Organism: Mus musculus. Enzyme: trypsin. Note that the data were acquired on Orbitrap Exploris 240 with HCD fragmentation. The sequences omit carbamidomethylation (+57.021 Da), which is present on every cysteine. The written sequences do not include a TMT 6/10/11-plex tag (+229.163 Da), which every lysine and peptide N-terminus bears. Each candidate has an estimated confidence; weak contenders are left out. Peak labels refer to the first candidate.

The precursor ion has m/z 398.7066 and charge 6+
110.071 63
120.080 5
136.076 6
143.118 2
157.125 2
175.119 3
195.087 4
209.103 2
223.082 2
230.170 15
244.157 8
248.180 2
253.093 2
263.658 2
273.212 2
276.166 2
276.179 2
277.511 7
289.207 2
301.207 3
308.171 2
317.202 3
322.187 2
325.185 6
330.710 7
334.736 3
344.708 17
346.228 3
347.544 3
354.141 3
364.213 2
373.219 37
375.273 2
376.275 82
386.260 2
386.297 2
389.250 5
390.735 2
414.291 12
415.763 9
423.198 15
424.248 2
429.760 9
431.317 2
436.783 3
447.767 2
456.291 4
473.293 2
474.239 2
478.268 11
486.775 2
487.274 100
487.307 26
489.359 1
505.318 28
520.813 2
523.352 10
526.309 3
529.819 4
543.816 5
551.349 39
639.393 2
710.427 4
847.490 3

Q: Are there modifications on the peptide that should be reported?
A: Nope.

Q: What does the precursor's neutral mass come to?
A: The expression (m/z − 1.00728) × 6 evaluates to 2386.196 Da.

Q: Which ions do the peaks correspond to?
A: 110.071 -> imm. H | 136.076 -> imm. Y | 175.119 -> y_1+ | 230.170 -> intact tag | 263.658 -> y_4++ | 276.166 -> y_2+ | 289.207 -> a_1+ | 317.202 -> b_1+ | 346.228 -> a_2+ | 389.250 -> y_3+ | 424.248 -> y_7++ | 473.293 -> b_3+ | 526.309 -> y_4+ | 639.393 -> y_5+ | 710.427 -> y_6+ | 847.490 -> y_7+

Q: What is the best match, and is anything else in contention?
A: SGVTDHYALDDHHALHLTR
Match probability: 99%
Other contenders: none

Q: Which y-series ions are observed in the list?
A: y1, y2, y3, y4, y5, y6 and y7.

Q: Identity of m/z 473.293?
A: The identity of the m/z 473.293 peak is b_3+: the first 3 residues (SGV), charge 1+.